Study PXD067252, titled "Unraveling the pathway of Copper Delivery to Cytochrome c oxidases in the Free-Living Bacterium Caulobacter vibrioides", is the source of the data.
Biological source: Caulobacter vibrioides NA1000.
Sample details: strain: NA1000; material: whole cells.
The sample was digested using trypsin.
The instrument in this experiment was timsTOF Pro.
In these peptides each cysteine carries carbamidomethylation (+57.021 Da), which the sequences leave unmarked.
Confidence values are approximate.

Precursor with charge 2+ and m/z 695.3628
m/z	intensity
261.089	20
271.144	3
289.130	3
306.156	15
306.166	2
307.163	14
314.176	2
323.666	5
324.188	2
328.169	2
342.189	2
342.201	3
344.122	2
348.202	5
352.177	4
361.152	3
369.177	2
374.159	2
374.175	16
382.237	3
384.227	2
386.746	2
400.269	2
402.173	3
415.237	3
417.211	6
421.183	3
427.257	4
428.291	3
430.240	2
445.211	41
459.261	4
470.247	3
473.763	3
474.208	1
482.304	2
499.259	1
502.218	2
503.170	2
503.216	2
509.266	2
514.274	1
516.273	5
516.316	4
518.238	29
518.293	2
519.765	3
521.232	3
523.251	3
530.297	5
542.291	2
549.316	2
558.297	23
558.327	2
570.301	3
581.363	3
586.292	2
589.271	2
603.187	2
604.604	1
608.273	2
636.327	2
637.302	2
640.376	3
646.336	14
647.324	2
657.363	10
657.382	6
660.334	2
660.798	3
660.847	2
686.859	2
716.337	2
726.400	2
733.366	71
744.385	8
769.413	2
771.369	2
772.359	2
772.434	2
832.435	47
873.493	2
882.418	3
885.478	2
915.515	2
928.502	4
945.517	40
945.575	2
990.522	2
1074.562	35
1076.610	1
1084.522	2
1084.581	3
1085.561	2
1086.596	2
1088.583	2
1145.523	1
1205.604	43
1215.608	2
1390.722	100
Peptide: ALMEIVSKPDMR (prob. 0.99)
PTMs: none
Elemental formula: C59H104N16O18S2
Calculated mass: 1388.7156 Da
Precursor mass error: -3.3 ppm
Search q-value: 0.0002
Protein: Aspartyl/glutamyl-tRNA(Asn/Gln) amidotransferase subunit B (gatB, Q9A5L1)
Residues: 162-173
Observed mass: 1388.711 Da
Matched peaks:
261.089 → int. ME
289.130 → y2-NH3
306.156 → y2
342.201 → int. EIV
374.175 → int. LME
421.183 → y3
445.211 → b4
518.238 → y4
530.297 → a5
558.297 → b5
646.336 → y5
657.363 → b6
686.859 → precursor-NH3^2
716.337 → y6-NH3
733.366 → y6
744.385 → b7
832.435 → y7
928.502 → y8-NH3
945.517 → y8
1074.562 → y9
1084.581 → b10
1205.604 → y10
1215.608 → b11